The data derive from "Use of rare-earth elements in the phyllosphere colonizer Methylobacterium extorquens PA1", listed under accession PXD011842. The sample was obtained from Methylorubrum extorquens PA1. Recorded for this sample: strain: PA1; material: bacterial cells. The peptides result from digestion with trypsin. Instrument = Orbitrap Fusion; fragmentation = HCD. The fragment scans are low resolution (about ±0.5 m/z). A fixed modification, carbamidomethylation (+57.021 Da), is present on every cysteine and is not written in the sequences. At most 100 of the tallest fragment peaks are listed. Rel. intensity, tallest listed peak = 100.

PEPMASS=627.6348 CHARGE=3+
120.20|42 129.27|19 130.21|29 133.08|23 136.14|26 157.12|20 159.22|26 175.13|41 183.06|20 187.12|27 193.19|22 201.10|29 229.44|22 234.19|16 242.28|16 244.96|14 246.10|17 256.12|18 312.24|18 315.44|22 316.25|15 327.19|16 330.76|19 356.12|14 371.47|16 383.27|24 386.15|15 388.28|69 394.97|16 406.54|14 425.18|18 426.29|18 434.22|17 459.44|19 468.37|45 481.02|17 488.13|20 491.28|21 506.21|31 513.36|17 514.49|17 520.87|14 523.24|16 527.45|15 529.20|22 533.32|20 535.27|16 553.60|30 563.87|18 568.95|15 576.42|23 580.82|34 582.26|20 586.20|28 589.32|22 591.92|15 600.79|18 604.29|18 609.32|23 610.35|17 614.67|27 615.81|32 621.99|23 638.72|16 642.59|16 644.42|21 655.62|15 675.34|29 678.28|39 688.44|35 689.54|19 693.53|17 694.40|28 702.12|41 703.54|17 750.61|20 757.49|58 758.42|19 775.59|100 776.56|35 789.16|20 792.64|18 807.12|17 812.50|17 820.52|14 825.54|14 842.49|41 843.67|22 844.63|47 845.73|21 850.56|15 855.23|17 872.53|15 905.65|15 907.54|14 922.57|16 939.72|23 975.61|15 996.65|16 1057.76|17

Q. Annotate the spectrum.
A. [(175.13, "y1 +R"), (246.10, "y2 +A"), (506.21, "y4 +FI"), (678.28, "y6 +TA"), (775.59, "y7 +P"), (187.12, "b2 +SV"), (688.44, "b13++"), (388.28, "y7++ or b7++"), (553.60, "b10++ or y10++"), (120.20, "immonium F"), (776.56, "y7 isotope")]

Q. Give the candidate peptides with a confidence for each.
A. SVEAEMQAEMPTAFIAR
Probability correct: 0.99
Not ruled out: none

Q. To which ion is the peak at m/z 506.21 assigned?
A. m/z 506.21 is assigned as y4, that is, the last 4 residues (FIAR), charge 1+.

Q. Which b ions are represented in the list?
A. b2 and b13.

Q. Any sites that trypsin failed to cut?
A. It has none.